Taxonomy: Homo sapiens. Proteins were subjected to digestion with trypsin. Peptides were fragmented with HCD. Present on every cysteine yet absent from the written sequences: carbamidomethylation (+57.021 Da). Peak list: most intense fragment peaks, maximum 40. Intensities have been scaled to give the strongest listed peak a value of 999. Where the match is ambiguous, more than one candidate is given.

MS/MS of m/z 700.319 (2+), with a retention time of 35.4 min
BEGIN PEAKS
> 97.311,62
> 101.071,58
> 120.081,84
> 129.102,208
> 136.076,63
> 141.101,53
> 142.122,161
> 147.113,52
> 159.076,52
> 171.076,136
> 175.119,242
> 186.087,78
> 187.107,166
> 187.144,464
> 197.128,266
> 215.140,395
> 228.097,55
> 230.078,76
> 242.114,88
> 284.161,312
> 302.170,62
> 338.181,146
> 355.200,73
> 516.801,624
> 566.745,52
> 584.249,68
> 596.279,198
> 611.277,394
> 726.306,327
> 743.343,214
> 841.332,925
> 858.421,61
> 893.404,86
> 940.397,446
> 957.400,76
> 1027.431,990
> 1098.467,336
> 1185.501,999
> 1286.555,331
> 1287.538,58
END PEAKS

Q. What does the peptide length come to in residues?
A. Residue count: 13.

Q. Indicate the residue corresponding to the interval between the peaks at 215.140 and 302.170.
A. Observed 87.030, residue mass 87.032, matched to serine (S).

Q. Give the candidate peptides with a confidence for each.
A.
#1 ITSASVN[+0.9840]DSGEYR | very strong

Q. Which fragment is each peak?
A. [(136.076, "immonium Y"), (159.076, "int(SA)"), (175.119, "y1"), (187.107, "int(SV)"), (187.144, "a2"), (197.128, "b2-H2O"), (215.140, "b2"), (284.161, "b3-H2O"), (302.170, "b3"), (338.181, "y2"), (355.200, "b4-H2O"), (584.249, "y11-H2O++"), (611.277, "y5"), (726.306, "y6"), (841.332, "y7"), (940.397, "y8"), (1027.431, "y9"), (1098.467, "y10"), (1185.501, "y11"), (1286.555, "y12")]

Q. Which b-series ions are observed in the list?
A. b2 and b3.